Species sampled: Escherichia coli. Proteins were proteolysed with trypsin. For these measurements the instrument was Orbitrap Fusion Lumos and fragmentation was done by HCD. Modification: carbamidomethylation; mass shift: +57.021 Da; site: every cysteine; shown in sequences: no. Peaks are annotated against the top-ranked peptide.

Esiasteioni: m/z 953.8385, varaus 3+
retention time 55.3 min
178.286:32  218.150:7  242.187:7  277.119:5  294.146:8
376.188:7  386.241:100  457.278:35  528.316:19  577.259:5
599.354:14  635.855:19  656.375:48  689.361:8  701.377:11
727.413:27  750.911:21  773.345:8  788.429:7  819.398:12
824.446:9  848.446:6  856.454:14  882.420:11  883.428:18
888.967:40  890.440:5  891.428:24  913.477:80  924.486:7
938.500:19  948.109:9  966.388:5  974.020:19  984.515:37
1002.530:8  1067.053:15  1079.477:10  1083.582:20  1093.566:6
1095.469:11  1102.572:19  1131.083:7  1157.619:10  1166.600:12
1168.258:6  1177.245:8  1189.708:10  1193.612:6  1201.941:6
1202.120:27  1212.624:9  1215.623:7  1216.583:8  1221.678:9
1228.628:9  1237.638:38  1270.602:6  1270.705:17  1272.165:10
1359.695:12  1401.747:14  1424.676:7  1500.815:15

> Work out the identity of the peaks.
386.241 -> y4; 913.477 -> y11; 656.375 -> y8; 888.967 -> b17++; 1237.638 -> b26++; 984.515 -> y12; 457.278 -> y5; 1202.120 -> b25++; 727.413 -> y9; 750.911 -> b15++; 1083.582 -> y13; 974.020 -> b19++; 635.855 -> b13++; 528.316 -> y6; 938.500 -> b18++; 1102.572 -> b22++; 1270.705 -> b13; 1067.053 -> b21++; 1500.815 -> b15; 599.354 -> y7; 1401.747 -> b14; 856.454 -> y10; 1166.600 -> b24++; 1359.695 -> y15; 701.377 -> b14++; 1157.619 -> b12; 1212.624 -> y14; 824.446 -> b16++; 1228.628 -> b26-H2O++; 1002.530 -> b20++; 1131.083 -> b23++; 376.188 -> int. VFE; 218.150 -> y2; 1193.612 -> b25-NH3++; 1093.566 -> b22-H2O++; 277.119 -> int. FE

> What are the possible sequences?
{"VNVGDKVSTGSLIMVFEVAGEAGAAAPAAK": "99%"}

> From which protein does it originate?
Dihydrolipoyllysine-residue acetyltransferase component of pyruvate dehydrogenase complex (aceF, P06959), residues 162 to 191.

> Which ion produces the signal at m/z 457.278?
m/z 457.278 is due to y5, that is, the last 5 residues (APAAK), charge 1+.

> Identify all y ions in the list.
y2, y4, y5, y6, y7, y8, y9, y10, y11, y12, y13, y14 and y15.

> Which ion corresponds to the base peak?
m/z 386.241 represents y4, namely the last 4 residues (PAAK), charge 1+.